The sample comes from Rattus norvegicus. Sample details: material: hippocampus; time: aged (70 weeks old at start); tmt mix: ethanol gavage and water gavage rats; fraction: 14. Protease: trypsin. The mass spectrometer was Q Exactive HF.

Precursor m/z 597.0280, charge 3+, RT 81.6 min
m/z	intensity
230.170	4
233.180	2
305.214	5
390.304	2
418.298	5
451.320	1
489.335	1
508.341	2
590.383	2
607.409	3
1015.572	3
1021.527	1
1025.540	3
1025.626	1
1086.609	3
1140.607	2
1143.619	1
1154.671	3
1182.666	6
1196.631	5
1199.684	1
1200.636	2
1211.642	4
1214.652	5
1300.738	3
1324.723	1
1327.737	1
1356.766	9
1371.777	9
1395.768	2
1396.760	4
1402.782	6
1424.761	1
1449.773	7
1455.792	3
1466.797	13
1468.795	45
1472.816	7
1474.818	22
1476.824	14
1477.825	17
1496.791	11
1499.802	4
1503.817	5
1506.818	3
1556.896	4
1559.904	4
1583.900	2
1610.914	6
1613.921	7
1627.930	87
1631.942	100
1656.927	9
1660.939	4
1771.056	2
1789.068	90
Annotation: 451.32: y1; 508.34: y2; 607.41: y3; 1015.57: y7; 1086.61: y8; 1199.68: y9; 1300.74: y10; 1371.78: y11; 418.30: b1; 489.34: b2; 590.38: b3; 1182.67: b9; 390.30: a1; 1154.67: a9; 1789.07: precursor; 305.21: cleaved tag
Candidate: [TMTpro]-IATLASGLEVGK[TMTpro] and a sodium ion in place of a proton (+21.982 Da), position not fixed by the fragments, 0.40
Neutral mass: 1788.062 Da